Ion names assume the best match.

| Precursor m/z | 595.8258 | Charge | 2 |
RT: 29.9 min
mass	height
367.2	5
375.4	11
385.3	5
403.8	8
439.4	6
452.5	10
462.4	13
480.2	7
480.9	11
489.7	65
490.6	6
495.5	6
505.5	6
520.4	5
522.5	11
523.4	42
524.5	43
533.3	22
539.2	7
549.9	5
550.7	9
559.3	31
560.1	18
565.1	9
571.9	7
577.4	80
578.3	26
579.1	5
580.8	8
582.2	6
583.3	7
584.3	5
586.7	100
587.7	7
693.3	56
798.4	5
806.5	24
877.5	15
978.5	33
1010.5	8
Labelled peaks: 375.4 y3 | 462.4 y4 | 533.3 y5 | 693.3 y6 | 806.5 y7 | 403.8 y7(2+) | 877.5 y8 | 439.4 y8(2+) | 978.5 y9 | 489.7 y9(2+) | 539.2 y10(2+) | 385.3 b4 | 1010.5 b10 | 480.9 y9-H2O(2+) | 367.2 b4-H2O | 798.4 b8-H2O | 586.7 precursor-H2O(2+)
Peptide: LVTALC(cam)ASGHR(+6) (99%)
PTMs: carbamidomethylation on C6 and a heavy SILAC label on R11
Elemental formula: C43[13C]6H85N17O15S
Calculated mass: 1189.6333 Da
Precursor error: +3.1 ppm
Backbone bonds with an ion: 9 of 10
Protein match: Thymidylate kinase (Dtymk, P97930)
Residues: 26-36
Precursor neutral mass: 1189.637 Da
Order not shown by the fragments: G9-H10

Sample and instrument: Sample origin: Mus musculus. Recorded for this sample: strain: TtT/GF; material: cultured cells; silac mix: vehicle (light) and SB431542 TGFβ receptor I inhibitor (heavy); fraction: fraction 23. Proteins were proteolysed with trypsin. Acquisition was done on LTQ Orbitrap. The fragment scans are low resolution (about ±0.5 m/z).